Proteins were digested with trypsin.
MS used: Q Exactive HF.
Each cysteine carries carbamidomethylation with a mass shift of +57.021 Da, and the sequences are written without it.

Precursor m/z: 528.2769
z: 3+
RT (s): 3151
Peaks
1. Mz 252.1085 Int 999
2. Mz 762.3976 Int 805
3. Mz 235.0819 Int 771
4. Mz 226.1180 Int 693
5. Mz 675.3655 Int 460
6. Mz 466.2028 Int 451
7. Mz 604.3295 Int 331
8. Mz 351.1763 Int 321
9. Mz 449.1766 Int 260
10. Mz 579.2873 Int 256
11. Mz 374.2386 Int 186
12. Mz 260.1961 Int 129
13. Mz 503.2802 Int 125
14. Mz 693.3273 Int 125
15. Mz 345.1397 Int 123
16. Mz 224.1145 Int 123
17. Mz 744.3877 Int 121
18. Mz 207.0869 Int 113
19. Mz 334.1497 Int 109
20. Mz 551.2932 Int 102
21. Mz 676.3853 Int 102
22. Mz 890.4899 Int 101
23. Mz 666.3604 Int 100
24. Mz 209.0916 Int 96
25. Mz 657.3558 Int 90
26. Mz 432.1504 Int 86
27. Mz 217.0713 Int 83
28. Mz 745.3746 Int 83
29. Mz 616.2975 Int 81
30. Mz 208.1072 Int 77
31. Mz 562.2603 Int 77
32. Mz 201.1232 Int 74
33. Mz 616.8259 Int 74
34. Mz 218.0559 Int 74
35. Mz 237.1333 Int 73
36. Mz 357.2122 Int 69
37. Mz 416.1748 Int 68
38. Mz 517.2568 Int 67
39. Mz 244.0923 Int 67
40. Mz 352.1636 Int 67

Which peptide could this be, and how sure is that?
NHVDINKSATENLK - 99%

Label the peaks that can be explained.
y2 = 260.1961, y3 = 374.2386, y4 = 503.2802, y5 = 604.3295, y6 = 675.3655, y7 = 762.3976, y8 = 890.4899, y11++ = 616.8259, y12++ = 666.3604, b2 = 252.1085, b3 = 351.1763, b4 = 466.2028, b5 = 579.2873, b6 = 693.3273, y3-NH3 = 357.2122, y6-H2O = 657.3558, y7-H2O = 744.3877, y7-NH3 = 745.3746, b2-NH3 = 235.0819, b3-NH3 = 334.1497, b4-NH3 = 449.1766, b5-NH3 = 562.2603, a2 = 224.1145, a5 = 551.2932, int HV = 237.1333, int EN = 244.0923, int TEN = 345.1397, int HVD = 352.1636, int ATEN = 416.1748

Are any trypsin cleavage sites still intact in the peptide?
1 missed: after K7.

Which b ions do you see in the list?
b2, b3, b4, b5 and b6.